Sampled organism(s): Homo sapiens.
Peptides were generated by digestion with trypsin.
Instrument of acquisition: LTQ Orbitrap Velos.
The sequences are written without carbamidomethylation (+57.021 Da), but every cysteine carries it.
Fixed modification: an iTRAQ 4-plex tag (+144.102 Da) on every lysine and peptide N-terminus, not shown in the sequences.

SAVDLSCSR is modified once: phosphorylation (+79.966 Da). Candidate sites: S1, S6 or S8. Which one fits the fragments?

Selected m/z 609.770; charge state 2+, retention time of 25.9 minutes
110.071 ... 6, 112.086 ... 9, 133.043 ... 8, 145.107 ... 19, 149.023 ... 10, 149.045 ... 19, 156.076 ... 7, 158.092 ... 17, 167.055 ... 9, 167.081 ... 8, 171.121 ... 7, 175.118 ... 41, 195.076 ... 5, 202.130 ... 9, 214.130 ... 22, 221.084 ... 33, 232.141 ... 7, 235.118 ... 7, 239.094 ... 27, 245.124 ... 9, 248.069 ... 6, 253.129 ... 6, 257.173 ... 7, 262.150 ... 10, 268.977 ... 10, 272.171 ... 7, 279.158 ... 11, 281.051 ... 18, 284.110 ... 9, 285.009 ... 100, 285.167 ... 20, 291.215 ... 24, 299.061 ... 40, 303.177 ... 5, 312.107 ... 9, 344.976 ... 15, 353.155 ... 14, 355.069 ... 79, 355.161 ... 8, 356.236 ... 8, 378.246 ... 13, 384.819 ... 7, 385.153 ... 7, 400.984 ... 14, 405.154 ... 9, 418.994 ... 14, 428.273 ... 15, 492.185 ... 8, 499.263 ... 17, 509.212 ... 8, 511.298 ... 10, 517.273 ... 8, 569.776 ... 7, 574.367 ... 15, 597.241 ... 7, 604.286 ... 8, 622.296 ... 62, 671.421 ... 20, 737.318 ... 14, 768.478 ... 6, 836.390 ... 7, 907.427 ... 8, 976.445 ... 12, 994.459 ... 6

The modified site is S1, giving S[Phospho]AVDLSCSR. The observation of b1 at 312.107, y5 at 622.296 and y6 at 737.318 is consistent with S1 and inconsistent with S6. Ion evidence (y2 at 262.150, y5 at 622.296 and y6 at 737.318) fits S1, not S8.

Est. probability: 99%
Fragment matches:
y5	622.296
y1	175.118
b2-H3PO4	285.167
whole tag	145.107
b4-H3PO4	499.263
y1-NH3	158.092
y6	737.318
y2	262.150
y3-NH3	405.154
immonium R-NH3	112.086
y2-NH3	245.124
a1	284.110
b1	312.107
y4	509.212
y8	907.427
y4-NH3	492.185
immonium C(cam)	133.043
y5-H2O	604.286
y7	836.390
b4	597.241